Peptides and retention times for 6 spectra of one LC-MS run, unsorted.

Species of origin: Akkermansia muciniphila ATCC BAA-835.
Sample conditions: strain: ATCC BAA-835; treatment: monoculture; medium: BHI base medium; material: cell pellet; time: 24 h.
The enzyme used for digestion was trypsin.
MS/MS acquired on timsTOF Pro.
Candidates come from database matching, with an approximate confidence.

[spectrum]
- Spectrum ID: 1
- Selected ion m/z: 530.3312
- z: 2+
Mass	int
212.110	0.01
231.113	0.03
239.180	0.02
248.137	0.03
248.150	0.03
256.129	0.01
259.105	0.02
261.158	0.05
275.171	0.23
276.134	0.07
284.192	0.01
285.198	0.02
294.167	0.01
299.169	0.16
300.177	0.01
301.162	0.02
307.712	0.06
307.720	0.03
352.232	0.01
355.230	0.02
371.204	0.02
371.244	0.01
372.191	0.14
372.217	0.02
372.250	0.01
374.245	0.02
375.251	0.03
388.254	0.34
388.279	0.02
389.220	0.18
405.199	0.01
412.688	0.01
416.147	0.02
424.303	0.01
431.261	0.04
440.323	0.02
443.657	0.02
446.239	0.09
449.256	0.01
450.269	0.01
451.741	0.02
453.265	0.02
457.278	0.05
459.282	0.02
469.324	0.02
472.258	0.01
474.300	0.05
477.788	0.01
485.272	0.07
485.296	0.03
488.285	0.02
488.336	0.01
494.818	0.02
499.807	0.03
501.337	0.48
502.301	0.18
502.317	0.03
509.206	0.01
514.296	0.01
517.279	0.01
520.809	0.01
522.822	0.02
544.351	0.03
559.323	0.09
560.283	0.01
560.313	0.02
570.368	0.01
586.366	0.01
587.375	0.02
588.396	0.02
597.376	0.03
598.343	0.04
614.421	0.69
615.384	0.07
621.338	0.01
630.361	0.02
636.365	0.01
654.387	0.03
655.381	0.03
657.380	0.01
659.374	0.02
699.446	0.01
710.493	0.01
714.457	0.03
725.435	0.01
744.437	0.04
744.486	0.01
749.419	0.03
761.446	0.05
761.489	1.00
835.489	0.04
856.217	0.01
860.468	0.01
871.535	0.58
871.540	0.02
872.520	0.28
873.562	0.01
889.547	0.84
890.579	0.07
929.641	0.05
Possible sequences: {"AVQFLILGAK": "99%"}
Interpreted peaks:
| m/z | ion |
|---|---|
| 761.489 | y(7) |
| 889.547 | y(8) |
| 614.421 | y(6) |
| 501.337 | y(5) |
| 388.254 | y(4) |
| 872.520 | y(8)-NH3 |
| 275.171 | y(3) |
| 502.301 | int. QFLI |
| 389.220 | int. QFL |
| 299.169 | b(3) |
| 559.323 | b(5) |
| 446.239 | b(4) |
| 276.134 | int. QF |
| 307.712 | y(6)^2 |
| 261.158 | int. FL |
| 654.387 | b(6)-H2O |
| 655.381 | b(6)-NH3 |
| 248.137 | int. QF-CO |
| 494.818 | y(9)^2 |
| 374.245 | int. FLI |
| 488.285 | int. VQFL |
| 355.230 | int. ILGA |
tR = 21.6 min

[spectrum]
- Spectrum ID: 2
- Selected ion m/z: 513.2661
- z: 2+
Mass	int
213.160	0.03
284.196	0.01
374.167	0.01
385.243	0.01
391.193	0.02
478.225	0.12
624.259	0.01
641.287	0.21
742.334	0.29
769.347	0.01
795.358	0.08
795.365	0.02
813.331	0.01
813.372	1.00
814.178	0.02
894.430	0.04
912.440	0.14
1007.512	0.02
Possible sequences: {"IVATYSSER": "99%"}
Interpreted peaks:
| m/z | ion |
|---|---|
| 813.372 | y(7) |
| 742.334 | y(6) |
| 641.287 | y(5) |
| 912.440 | y(8) |
| 478.225 | y(4) |
| 894.430 | y(8)-H2O |
| 213.160 | b(2) |
| 391.193 | y(3) |
| 795.365 | y(7)-H2O |
| 624.259 | y(5)-NH3 |
| 284.196 | b(3) |
| 374.167 | y(3)-NH3 |
| 385.243 | b(4) |
tR = 8.9 min

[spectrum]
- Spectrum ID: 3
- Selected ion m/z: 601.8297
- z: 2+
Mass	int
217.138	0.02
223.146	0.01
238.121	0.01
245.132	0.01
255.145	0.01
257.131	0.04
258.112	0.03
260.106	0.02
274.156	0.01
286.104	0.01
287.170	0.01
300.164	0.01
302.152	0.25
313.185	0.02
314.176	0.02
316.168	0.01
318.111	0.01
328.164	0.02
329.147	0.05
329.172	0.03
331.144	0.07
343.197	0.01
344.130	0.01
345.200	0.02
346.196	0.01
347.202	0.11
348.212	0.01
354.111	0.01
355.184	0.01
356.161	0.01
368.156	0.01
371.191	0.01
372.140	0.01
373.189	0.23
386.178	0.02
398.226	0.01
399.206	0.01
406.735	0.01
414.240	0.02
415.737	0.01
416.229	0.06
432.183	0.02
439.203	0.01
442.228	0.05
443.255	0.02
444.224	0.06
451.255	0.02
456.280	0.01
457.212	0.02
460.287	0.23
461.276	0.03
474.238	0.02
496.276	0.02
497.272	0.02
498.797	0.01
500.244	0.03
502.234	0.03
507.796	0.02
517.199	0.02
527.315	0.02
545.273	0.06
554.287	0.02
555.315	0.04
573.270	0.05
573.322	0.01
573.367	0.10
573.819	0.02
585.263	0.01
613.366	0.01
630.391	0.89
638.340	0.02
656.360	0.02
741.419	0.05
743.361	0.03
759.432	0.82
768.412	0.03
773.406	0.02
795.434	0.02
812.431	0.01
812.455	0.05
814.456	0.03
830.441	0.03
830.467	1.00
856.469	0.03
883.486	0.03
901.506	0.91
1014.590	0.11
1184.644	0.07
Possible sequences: {"GMIAAEGILTAR": "99%"}
Interpreted peaks:
| m/z | ion |
|---|---|
| 830.467 | y(8) |
| 901.506 | y(9) |
| 630.391 | y(6) |
| 759.432 | y(7) |
| 302.152 | b(3) |
| 460.287 | y(4) |
| 373.189 | b(4) |
| 347.202 | y(3) |
| 1014.590 | y(10) |
| 573.367 | y(5) |
| 444.224 | b(5) |
| 416.229 | a(5) |
| 545.273 | a(6) |
| 812.455 | y(8)-H2O |
| 741.419 | y(7)-H2O |
| 573.270 | b(6) |
| 883.486 | y(9)-H2O |
| 507.796 | y(10)^2 |
| 451.255 | y(9)^2 |
| 217.138 | int. MI-CO |
| 443.255 | y(4)-NH3 |
| 613.366 | y(6)-NH3 |
| 316.168 | int. MIA |
| 498.797 | y(10)-H2O^2 |
| 406.735 | y(8)-H2O^2 |
| 573.322 | y(11)^2 |
| 371.191 | int. AEGI |
| 274.156 | a(3) |
| 415.737 | y(8)^2 |
| 355.184 | b(4)-H2O |
| 245.132 | int. MI |
tR = 18.7 min

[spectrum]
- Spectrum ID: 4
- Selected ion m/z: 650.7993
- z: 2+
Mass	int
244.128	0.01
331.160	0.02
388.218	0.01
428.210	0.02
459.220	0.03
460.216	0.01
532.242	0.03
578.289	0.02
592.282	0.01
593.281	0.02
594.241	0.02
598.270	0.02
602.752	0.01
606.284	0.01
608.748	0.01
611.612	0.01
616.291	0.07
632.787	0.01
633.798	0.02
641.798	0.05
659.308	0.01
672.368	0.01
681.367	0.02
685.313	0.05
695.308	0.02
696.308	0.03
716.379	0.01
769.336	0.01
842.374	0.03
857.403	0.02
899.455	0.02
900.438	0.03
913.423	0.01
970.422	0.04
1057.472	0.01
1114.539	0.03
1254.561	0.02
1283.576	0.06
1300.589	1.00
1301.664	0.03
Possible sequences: {"DKSGAFYQNDR": "99%"}
Interpreted peaks:
| m/z | ion |
|---|---|
| 1300.589 | precursor |
| 641.798 | precursor-H2O^2 |
| 970.422 | y(8) |
| 842.374 | y(6) |
| 532.242 | y(4) |
| 459.220 | b(5) |
| 695.308 | y(5) |
| 331.160 | b(3) |
| 593.281 | y(10)^2 |
| 578.289 | a(6) |
| 913.423 | y(7) |
| 1057.472 | y(9) |
| 244.128 | b(2) |
| 606.284 | b(6) |
tR = 8.4 min

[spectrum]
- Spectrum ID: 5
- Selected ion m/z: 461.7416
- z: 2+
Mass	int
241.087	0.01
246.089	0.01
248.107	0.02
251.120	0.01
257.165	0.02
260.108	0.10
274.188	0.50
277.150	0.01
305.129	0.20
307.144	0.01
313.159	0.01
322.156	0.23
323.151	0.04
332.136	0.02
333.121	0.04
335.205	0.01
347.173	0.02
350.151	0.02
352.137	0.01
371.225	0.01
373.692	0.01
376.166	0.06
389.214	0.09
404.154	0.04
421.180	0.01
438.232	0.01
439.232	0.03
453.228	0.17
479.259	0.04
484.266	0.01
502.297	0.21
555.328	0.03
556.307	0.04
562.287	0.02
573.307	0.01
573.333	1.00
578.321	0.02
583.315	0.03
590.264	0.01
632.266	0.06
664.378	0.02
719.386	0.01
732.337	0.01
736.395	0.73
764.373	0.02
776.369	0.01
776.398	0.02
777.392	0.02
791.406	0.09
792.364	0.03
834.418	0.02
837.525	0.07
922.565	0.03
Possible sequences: {"WYALDVR": "99%"}
Interpreted peaks:
| m/z | ion |
|---|---|
| 573.333 | y(5) |
| 736.395 | y(6) |
| 274.188 | y(2) |
| 322.156 | a(2) |
| 502.297 | y(4) |
| 453.228 | precursor-NH3^2 |
| 389.214 | y(3) |
| 556.307 | y(5)-NH3 |
| 555.328 | y(5)-H2O |
| 257.165 | y(2)-NH3 |
| 332.136 | b(2)-H2O |
| 350.151 | b(2) |
| 421.180 | b(3) |
tR = 17.3 min

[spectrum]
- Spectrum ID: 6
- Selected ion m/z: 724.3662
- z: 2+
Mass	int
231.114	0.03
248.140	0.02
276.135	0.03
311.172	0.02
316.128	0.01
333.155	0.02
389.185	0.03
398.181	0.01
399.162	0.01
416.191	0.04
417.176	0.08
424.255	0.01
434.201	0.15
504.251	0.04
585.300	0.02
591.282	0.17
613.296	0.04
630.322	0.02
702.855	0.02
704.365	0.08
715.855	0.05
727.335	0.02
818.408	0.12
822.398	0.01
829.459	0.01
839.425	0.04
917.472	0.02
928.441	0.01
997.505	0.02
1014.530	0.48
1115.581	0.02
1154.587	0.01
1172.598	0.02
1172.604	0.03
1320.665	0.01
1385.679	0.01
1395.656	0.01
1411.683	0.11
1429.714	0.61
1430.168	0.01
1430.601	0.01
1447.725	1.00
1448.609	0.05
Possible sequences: {"QFGTPVNISGQGSR": "99%"}
Interpreted peaks:
| m/z | ion |
|---|---|
| 1447.725 | precursor |
| 1014.530 | y(10) |
| 591.282 | y(6) |
| 434.201 | b(4) |
| 818.408 | y(8) |
| 704.365 | y(7) |
| 417.176 | b(4)-NH3 |
| 715.855 | precursor-NH3^2 |
| 613.296 | b(6)-NH3 |
| 504.251 | y(5) |
| 416.191 | b(4)-H2O |
| 276.135 | b(2) |
| 1172.604 | y(12) |
| 248.140 | a(2) |
| 333.155 | b(3) |
| 727.335 | b(7)-NH3 |
| 311.172 | int. PVN |
| 997.505 | y(10)-NH3 |
| 1115.581 | y(11) |
| 630.322 | b(6) |
| 917.472 | y(9) |
| 1154.587 | y(12)-H2O |
| 316.128 | b(3)-NH3 |
| 424.255 | int. PVNI |
tR = 14.2 min